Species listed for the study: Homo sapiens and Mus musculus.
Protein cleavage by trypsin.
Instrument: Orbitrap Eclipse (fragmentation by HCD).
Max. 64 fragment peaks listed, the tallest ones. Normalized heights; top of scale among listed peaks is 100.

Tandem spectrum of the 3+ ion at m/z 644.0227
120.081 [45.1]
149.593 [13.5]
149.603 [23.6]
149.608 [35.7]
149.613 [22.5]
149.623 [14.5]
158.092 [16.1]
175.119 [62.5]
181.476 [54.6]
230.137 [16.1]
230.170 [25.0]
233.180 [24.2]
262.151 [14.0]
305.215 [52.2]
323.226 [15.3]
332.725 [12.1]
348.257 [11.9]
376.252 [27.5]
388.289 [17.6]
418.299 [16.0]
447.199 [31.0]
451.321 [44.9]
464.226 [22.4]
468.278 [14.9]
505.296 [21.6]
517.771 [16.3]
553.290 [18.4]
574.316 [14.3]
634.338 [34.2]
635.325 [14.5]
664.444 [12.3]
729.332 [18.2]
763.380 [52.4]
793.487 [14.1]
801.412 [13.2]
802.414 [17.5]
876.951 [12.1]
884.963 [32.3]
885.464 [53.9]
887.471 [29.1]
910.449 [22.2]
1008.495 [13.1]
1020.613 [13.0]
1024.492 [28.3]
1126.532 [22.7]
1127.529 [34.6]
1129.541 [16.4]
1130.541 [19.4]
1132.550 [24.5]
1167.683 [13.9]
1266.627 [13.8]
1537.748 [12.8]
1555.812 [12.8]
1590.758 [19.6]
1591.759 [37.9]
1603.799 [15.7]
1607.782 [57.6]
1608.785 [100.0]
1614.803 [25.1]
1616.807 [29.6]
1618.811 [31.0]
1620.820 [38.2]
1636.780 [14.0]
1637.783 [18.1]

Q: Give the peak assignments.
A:
120.081 imm. F
158.092 y1-NH3
175.119 y1
305.215 whole tag
332.725 y3++
348.257 a1
376.252 b1
505.296 b2
634.338 b3
664.444 y3
763.380 b4
793.487 y4
910.449 b5
1020.613 y6
1024.492 b6
1167.683 y7
1266.627 b8

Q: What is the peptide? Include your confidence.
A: [TMTpro]-AEEEFNIEK[TMTpro]GR 0.99